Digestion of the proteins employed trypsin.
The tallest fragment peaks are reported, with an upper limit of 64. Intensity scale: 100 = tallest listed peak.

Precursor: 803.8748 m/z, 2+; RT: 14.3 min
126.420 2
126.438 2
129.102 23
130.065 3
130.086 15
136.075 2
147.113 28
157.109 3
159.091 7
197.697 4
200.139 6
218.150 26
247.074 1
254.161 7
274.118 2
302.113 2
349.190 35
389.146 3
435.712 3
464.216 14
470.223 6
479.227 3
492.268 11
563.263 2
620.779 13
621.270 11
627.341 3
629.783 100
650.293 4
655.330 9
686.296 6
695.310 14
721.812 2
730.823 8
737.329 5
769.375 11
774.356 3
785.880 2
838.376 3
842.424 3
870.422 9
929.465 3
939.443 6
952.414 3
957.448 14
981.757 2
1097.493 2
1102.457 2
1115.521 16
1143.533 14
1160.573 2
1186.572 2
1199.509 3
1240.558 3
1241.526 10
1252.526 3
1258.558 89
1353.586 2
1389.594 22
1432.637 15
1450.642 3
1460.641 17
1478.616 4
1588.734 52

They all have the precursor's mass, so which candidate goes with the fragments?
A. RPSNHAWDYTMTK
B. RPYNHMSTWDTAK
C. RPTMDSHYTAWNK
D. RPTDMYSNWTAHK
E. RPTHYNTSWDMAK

It is E, RPTHYNTSWDMAK. b and y ions matched to peaks: 6 for A, 10 for B, 7 for C, 7 for D and 25 for E.

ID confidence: very strong
Ion assignments: 629.783: b10++, 1258.558: b10, 349.190: y3, 147.113: y1, 218.150: y2, 129.102: y1-H2O, 1389.594: b11, 1460.641: b12, 130.086: y1-NH3, 1432.637: y12-H2O, 957.448: b8, 464.216: y4, 695.310: b11++, 1143.533: b9, 620.779: b10-H2O++, 492.268: b4, 769.375: b6, 621.270: b10-NH3++, 1241.526: b10-NH3, 870.422: b7, 655.330: b5, 730.823: b12++, 159.091: immonium W, 254.161: b2, 470.223: b8-H2O++, 200.139: y2-H2O, 686.296: b11-H2O++, 939.443: b8-H2O, 737.329: y6, 650.293: y5, 389.146: int(SWD), 842.424: a7, 435.712: b7++, 1450.642: y12, 952.414: y8, 479.227: b8++, 838.376: y7, 1240.558: b10-H2O, 1353.586: y11, 302.113: int(WD), 136.075: immonium Y, 563.263: b9-H2O++, 721.812: b12-H2O++, 274.118: int(SW), 247.074: int(DM)